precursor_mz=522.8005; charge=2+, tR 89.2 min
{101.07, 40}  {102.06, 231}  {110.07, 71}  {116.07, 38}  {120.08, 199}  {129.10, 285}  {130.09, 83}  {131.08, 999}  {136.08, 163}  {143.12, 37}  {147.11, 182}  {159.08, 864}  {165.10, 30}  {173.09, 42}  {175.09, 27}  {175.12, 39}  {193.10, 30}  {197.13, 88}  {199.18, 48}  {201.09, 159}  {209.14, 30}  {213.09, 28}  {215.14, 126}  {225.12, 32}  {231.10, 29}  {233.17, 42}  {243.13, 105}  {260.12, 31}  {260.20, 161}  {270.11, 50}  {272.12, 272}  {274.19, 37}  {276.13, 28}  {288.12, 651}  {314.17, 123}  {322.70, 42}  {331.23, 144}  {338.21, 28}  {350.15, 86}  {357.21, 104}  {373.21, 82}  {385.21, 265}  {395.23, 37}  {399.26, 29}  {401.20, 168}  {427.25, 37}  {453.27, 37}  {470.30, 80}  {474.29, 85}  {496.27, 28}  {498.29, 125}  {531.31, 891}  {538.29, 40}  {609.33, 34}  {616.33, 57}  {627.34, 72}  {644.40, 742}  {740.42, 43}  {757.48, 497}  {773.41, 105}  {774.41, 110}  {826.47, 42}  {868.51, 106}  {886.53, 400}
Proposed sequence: SAELIGE(me)AIK (probable, 90%)
Modified residues: methylation on E7; Molecular formula: C46H81N11O16; Precursor error: +0.2 ppm; Matched intensity: 79%; Bonds covered: 8 of 9; Residues whose order the peaks leave open: S1-A2
Peak annotations: 131.08 (a2); 531.31 (y5); 159.08 (b2); 644.40 (y6); 288.12 (b3); 757.48 (y7); 886.53 (y8); 129.10 (y1-H2O); 272.12 (int. GE(me)A); 385.21 (int. IGE(me)A); 102.06 (imm(E)); 147.11 (y1); 401.20 (b4); 260.20 (y2); 201.09 (int. AE); 331.23 (y3); 215.14 (int. EL-CO); 314.17 (int. AEL); 868.51 (y8-H2O); 243.13 (int. EL); 474.29 (y4); 130.09 (y1-NH3); 373.21 (a4); 270.11 (b3-H2O); 173.09 (int. AE-CO); 322.70 (y6^2+); 225.12 (int. EL-H2O); 260.12 (a3)

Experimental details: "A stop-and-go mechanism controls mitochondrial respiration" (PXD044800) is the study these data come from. Derived from Saccharomyces cerevisiae. The sample: material: mitochondria. The peptides come from proteins digested with trypsin. The measurements were made on Orbitrap Exploris 480.